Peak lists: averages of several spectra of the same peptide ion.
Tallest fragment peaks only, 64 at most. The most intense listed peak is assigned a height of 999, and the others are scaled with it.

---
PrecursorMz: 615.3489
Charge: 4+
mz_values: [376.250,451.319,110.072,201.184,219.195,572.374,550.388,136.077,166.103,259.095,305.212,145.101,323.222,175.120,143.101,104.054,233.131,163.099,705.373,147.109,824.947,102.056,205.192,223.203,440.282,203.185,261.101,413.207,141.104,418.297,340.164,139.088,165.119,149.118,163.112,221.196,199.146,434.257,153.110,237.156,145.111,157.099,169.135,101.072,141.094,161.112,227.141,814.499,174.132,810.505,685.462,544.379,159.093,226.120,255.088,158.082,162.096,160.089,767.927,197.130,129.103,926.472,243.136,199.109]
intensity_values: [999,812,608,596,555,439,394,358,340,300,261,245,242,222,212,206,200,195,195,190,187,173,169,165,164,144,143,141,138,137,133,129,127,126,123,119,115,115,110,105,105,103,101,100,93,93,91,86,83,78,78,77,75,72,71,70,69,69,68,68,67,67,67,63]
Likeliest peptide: (itraq8)-APVIEMINHPQNPYVK(itraq8) [almost certain, 99%]
Modifications: an iTRAQ 8-plex tag on the N-terminus and an iTRAQ 8-plex tag on K16 | Formula: C98[13C]14H180N28[15N]2O29S | Theoretical neutral mass: 2457.3664 Da | Intensity explained: 41% | Bond coverage: 8 of 15 | Organism: Escherichia coli | Order not shown by the fragments: P2-V3, M6-Q11, P13-Y14
Matched peaks:
451.319: y1
550.388: y2
810.505: y4
376.250: b1
572.374: b3
685.462: b4
814.499: b5
767.927: b11++
824.947: b12++
544.379: a3
340.164: int(PQN)
101.072: imm(Q)
102.056: imm(E)
104.054: imm(M)
110.072: imm(H)
136.077: imm(Y)
305.212: tag ion

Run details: Species of origin: Escherichia coli. Which fragmentation method? HCD.